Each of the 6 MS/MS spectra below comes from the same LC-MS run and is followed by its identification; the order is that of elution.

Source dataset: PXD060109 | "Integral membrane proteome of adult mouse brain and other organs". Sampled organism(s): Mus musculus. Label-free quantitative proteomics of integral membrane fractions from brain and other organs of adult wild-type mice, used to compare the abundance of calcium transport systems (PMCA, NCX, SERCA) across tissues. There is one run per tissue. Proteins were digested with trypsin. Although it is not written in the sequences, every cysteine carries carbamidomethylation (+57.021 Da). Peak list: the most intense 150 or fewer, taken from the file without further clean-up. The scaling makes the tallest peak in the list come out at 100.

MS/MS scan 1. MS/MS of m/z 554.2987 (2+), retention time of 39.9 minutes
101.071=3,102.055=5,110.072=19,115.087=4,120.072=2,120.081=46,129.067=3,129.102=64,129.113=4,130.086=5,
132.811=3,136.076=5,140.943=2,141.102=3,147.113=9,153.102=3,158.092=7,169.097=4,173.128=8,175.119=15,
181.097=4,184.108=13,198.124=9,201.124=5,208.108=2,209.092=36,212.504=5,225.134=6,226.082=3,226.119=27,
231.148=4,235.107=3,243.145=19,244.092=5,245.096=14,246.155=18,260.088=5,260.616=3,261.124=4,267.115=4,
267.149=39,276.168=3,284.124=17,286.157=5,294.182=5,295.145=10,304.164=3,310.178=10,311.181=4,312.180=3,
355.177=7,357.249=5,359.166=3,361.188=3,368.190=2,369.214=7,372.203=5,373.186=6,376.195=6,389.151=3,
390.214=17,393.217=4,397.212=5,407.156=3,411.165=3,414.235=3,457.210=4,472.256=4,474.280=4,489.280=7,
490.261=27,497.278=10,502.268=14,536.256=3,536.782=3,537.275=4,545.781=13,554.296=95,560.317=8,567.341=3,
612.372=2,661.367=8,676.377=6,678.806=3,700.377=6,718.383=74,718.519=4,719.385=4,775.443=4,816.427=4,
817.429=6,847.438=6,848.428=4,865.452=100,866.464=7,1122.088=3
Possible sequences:
- NKFGTALSNR: 0.99
Formula: C47H78N16O15; Source protein: Neurofascin (Nfasc, Q810U3)
Peak annotations:
865.45,y8
554.30,parent++
718.38,y7
120.08,immonium F
226.12,b2-NH3
243.15,b2
390.21,b3
175.12,y1
545.78,parent-NH3++
497.28,y9++
661.37,y6
173.13,int LS-CO
560.32,y5
489.28,y4
158.09,y1-NH3
373.19,b3-NH3
376.20,y3
700.38,y7-H2O
847.44,y8-H2O
225.13,b2-H2O
372.20,b3-H2O
201.12,int LS
129.11,immonium R
719.39,y7 iso1
472.26,y4-NH3
848.43,y8-NH3
359.17,y3-NH3

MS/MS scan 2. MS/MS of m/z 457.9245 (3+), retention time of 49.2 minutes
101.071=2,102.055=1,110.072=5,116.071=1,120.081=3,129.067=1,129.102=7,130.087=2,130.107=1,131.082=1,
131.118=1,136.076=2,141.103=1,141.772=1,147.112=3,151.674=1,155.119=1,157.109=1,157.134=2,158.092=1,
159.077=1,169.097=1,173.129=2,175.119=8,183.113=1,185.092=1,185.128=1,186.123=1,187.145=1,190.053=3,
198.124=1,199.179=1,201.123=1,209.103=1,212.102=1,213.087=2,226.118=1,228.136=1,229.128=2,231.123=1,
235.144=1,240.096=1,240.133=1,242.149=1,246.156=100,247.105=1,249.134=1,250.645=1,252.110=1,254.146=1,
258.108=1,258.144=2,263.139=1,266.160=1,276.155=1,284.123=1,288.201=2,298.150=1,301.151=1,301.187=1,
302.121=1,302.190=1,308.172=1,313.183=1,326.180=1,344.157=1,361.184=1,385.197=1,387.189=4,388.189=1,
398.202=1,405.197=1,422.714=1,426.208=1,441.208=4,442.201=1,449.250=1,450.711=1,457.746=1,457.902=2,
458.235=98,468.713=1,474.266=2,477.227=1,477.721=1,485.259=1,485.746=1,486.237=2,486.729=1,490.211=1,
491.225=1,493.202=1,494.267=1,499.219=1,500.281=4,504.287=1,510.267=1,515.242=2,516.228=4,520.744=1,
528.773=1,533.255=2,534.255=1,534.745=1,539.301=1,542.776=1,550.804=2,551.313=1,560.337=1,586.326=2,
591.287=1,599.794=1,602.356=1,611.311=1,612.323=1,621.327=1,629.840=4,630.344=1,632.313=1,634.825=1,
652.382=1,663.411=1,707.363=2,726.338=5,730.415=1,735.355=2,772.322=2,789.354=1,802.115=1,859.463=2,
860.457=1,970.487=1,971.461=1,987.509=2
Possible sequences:
- LSALQEQKGELR: 0.99
Formula: C58H102N18O20; Source protein: Brain-enriched guanylate kinase-associated protein (Begain, Q68EF6)
Peak annotations:
175.12,y1
629.84,y11++
173.13,a2
859.46,y7
586.33,y10++
101.07,immonium Q
987.51,y8
288.20,y2
474.27,y4
550.80,y9++
229.13,y4-NH3++
485.75,y8-NH3++
730.42,y6
158.09,y1-NH3
542.78,b10++
485.26,y8-H2O++
630.34,y11++ iso1
201.12,b2
183.11,b2-H2O
602.36,y5
102.06,immonium E
157.11,y1-H2O
970.49,y8-NH3
621.33,y11-NH3++
494.27,y8++
254.15,b3-H2O

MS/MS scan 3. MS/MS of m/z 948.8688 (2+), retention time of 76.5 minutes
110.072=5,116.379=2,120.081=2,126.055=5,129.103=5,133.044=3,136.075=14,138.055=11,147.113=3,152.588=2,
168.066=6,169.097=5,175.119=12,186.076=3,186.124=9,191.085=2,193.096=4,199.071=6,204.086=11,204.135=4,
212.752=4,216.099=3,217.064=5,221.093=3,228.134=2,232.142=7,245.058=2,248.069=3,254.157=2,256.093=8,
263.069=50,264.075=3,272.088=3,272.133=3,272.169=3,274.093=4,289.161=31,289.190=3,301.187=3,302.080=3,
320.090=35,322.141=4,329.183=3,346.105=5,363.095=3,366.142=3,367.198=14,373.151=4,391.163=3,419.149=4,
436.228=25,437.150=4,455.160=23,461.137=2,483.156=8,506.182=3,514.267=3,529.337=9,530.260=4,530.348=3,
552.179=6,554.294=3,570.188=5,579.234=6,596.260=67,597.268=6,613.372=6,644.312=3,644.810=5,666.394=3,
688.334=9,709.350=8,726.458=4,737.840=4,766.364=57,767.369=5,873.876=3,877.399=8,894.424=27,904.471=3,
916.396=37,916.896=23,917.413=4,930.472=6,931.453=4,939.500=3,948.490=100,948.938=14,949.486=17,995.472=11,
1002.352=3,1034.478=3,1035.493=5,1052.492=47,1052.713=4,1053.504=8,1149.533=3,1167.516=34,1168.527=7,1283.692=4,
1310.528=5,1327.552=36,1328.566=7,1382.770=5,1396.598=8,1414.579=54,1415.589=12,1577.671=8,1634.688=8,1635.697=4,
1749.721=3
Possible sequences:
- M(+15.99)DGYSCDGTQGICFGGR: 0.99
Formula: C75H113N23O29S3; Source protein: Disintegrin and metalloproteinase domain-containing protein 22 (Adam22, Q9R1V6)
Peak annotations:
596.26,y5
766.36,y7
1414.58,y13
263.07,b2
1052.49,y10
1327.55,y12
320.09,b3
1167.52,y11
289.16,y3
894.42,y8
436.23,y4
455.16,a4
136.08,immonium Y
175.12,y1
1415.59,y13 iso1
995.47,y9
709.35,y6
877.40,y8-NH3
1634.69,y15
1053.50,y10 iso1
483.16,b4
256.09,b3-CH4SO
1328.57,y12 iso1
1168.53,y11 iso1
232.14,y2
579.23,y5-NH3
597.27,y5 iso1
199.07,b2-CH4SO
552.18,b5-H2O
767.37,y7 iso1
1310.53,y12-NH3
570.19,b5
1635.70,y15 iso1
193.10,int GY-CO
133.04,immonium C(cam)
363.10,int SCD
1034.48,y10-H2O
272.13,y3-NH3
248.07,int SC
221.09,int GY
264.08,b2 iso1
302.08,b3-H2O
245.06,b2-H2O
120.08,immonium F

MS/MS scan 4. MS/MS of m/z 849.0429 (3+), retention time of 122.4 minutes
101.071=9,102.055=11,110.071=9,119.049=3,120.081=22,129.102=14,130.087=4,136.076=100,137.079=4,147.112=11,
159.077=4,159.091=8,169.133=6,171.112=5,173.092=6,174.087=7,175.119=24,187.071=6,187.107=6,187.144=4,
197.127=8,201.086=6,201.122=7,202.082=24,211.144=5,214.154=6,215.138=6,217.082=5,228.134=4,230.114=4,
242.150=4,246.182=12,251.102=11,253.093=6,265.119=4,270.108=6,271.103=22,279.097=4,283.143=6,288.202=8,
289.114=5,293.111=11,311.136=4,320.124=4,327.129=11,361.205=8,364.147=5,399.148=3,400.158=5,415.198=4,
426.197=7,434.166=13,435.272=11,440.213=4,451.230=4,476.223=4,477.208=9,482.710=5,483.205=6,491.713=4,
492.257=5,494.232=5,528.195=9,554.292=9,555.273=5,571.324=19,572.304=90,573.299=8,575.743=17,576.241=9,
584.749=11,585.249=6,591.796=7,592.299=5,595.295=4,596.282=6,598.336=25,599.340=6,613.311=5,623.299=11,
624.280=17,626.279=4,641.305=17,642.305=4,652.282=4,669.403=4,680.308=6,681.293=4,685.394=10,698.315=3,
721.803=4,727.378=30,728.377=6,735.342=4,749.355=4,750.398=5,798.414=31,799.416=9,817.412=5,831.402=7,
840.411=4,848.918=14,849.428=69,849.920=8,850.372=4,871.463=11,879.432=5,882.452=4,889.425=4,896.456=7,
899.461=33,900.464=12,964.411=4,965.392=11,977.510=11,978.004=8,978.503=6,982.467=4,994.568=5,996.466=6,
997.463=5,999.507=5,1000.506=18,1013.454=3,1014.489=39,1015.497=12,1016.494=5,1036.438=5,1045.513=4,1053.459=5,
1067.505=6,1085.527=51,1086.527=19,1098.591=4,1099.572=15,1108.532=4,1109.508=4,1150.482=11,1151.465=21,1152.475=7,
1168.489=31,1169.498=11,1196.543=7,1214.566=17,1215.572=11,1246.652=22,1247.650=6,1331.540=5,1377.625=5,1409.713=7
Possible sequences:
- QIDHFPEDADYEADTAEYFLR: 0.99
Formula: C114H157N27O40; Source protein: Voltage-dependent calcium channel gamma-2 subunit (Cacng2, O88602)
Peak annotations:
136.08,immonium Y
1085.53,y9
1014.49,y8
899.46,y7
1168.49,b10
798.41,y6
727.38,y5
598.34,y4
175.12,y1
120.08,immonium F
1151.47,b10-NH3
1086.53,y9 iso1
575.74,b10-H2O++
624.28,b5-NH3
641.31,b5
1214.57,y10
1015.50,y8 iso1
900.46,y7 iso1
1150.48,b10-H2O
293.11,int YE
965.39,b8-NH3
102.06,immonium E
251.10,int DY-CO
435.27,y3
1215.57,y10 iso1
623.30,b5-H2O
1169.50,b10 iso1
584.75,b10++
528.20,int PEDAD
110.07,immonium H
101.07,a1
477.21,b4-NH3
799.42,y6 iso1
576.24,b10-H2O++ iso1
288.20,y2
1152.48,b10-NH3 iso1
1196.54,y10-H2O
996.47,y8-H2O
728.38,y5 iso1
680.31,y11-H2O++
187.07,int DA
1067.51,y9-H2O
253.09,int DH
585.25,b10++ iso1
173.09,int TA
483.21,b8-NH3++
201.09,int EA
599.34,y4 iso1
214.15,a2
482.71,b8-H2O++
1053.46,b9
1036.44,b9-NH3
494.23,b4
217.08,int DT
1016.49,y8 iso2
997.46,y8-H2O iso1
364.15,int YEA
613.31,a5
1331.54,b11
1377.63,y11
265.12,int YE-CO
964.41,b8-H2O
137.08,immonium Y iso1
476.22,b4-H2O
642.31,b5 iso1
159.08,int DA-CO
721.80,b12-H2O++
491.71,b8++
242.15,b2
279.10,int DY

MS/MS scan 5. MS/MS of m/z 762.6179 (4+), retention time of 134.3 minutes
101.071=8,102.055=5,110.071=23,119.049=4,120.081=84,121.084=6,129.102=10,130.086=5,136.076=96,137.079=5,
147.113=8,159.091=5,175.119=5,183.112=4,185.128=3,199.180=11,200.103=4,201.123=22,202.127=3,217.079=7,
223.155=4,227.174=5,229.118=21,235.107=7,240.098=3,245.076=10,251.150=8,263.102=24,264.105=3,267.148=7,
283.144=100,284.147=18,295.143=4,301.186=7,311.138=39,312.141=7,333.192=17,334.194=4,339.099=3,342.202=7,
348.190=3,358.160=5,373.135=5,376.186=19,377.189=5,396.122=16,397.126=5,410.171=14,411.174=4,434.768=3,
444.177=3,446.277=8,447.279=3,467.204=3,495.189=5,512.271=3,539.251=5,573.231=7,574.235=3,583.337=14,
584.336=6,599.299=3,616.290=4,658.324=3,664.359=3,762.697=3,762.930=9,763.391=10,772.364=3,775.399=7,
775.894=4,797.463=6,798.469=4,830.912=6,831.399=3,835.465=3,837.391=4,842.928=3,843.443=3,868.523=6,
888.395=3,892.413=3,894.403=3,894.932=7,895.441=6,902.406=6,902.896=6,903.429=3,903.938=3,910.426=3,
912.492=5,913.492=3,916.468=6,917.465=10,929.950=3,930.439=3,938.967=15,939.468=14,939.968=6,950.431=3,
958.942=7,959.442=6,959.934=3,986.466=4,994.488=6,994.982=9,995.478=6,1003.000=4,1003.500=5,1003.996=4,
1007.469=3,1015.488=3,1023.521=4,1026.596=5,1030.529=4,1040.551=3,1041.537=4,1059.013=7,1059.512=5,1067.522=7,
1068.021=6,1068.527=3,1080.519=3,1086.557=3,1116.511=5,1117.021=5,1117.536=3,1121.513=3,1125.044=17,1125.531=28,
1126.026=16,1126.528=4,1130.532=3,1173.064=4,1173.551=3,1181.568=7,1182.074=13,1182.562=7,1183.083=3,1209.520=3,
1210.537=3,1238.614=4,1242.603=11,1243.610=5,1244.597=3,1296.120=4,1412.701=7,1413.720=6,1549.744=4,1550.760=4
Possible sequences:
- YFFDLLDEQAQQHGISDQDTIHIWK: 0.99
Formula: C139H199N35O43; Source protein: Plexin-B1 (Plxnb1, Q8CJH3)
Peak annotations:
283.14,a2
136.08,immonium Y
120.08,immonium F
311.14,b2
263.10,int FD
110.07,immonium H
201.12,int IS
229.12,int DL
376.19,int FDL
284.15,a2 iso1
333.19,y2
1125.04,y19++
938.97,y16++
410.17,int FFD
583.34,y4
939.47,y16++ iso1
1182.07,y20++ iso1
199.18,int LL-CO
1242.60,y10
129.10,y1-H2O
245.08,int DE
994.98,y17-NH3++ iso1
147.11,y1
101.07,immonium Q
251.15,int IH
446.28,y3
267.15,int FF-CO
312.14,b2 iso1
1067.52,y18++
573.23,b4
775.40,y13++
1412.70,y12
1181.57,y20++
342.20,int DLL
894.93,y15-NH3++
235.11,int FD-CO
1059.01,y18-NH3++
895.44,y15-NH3++ iso1
939.97,y16++ iso2
830.91,y14-NH3++
1068.02,y18++ iso1
121.08,immonium F iso1
994.49,y17-NH3++
995.48,y17-NH3++ iso2
584.34,y4 iso1
797.46,y6
912.49,y7
130.09,y1-NH3
373.14,int DEQ
137.08,immonium Y iso1
1116.51,y19-NH3++
1059.51,y18-NH3++ iso1
358.16,int LDE
102.06,immonium E
159.09,immonium W
1003.50,y17++ iso1
227.17,int LL
1117.02,y19-NH3++ iso1
1243.61,y10 iso1
377.19,int FDL iso1
1023.52,y8-NH3
1003.00,y17++
775.89,y13++ iso1
334.19,y2 iso1
411.17,int FFD iso1
1173.06,y20-NH3++
183.11,int IS-H2O
295.14,int FF
223.16,int IH-CO
798.47,y6 iso1
1004.00,y17++ iso2
200.10,int QA
1068.53,y18++ iso2
930.44,y16-NH3++
913.49,y7 iso1
512.27,y8-NH3++
903.43,b15++
264.11,int FD iso1
929.95,y16-H2O++
1040.55,y8
574.24,b4 iso1
447.28,y3 iso1
903.94,b15++ iso1
202.13,int IS iso1

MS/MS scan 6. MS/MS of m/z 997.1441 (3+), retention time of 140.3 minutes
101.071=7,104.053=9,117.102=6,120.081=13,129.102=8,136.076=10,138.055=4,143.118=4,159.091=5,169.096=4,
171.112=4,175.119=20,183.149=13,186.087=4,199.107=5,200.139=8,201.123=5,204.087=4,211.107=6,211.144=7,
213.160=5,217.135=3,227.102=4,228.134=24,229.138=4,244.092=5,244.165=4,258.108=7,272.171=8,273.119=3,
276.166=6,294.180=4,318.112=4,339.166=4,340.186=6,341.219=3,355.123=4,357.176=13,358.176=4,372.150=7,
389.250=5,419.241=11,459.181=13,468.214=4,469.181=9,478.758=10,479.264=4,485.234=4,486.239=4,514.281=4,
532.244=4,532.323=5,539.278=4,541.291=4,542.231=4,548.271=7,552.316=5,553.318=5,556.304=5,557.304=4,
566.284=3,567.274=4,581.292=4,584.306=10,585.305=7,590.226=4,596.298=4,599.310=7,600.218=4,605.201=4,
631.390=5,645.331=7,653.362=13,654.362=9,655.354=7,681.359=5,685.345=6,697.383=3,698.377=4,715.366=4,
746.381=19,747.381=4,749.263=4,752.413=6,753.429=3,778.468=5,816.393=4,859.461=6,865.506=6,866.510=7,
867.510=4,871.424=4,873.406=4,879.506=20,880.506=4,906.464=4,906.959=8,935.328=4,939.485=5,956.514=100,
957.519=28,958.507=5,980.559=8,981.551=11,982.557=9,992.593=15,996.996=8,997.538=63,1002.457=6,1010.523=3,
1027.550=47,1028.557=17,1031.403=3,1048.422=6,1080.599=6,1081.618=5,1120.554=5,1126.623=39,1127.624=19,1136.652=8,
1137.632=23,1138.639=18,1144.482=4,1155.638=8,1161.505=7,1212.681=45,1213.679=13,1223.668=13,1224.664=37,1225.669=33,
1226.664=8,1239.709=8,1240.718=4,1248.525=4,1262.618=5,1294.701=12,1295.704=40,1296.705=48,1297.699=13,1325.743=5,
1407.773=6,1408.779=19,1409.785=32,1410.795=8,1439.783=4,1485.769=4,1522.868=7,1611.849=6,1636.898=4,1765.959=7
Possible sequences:
- EWNGMMGELLSGQADMIVAPLTINNER: 0.90
Formula: C127H205N35O42S3; Source protein: Glutamate receptor ionotropic, NMDA 1 (Grin1, P35438)
Peak annotations:
956.51,y8
1027.55,y9
1126.62,y10
957.52,y8 iso1
175.12,y1
746.38,y6
1127.62,y10 iso1
1028.56,y9 iso1
478.76,y8++
104.05,immonium M
469.18,b4-H2O
1239.71,y11
372.15,int GQAD
645.33,y5
1161.51,b10
101.07,immonium Q
859.46,y7
1048.42,b9
939.49,y8-NH3
159.09,immonium W
532.24,y4
600.22,b5-H2O
514.28,y9++
935.33,b8
1144.48,b10-NH3
479.26,y8++ iso1
1248.53,b11
1240.72,y11 iso1
747.38,y6 iso1
318.11,int MGE
1485.77,y13
273.12,int SGQ
1031.40,b9-NH3
1010.52,y9-NH3
Another precursor seems to contribute: VQENLLASGVDLVTYITR (2+), giving b2 228.13, y2 276.17, b3 357.18, y3 389.25, y4 552.32, b5 584.31, y5 653.36, b6 697.38, y11 1223.67, y12 1294.70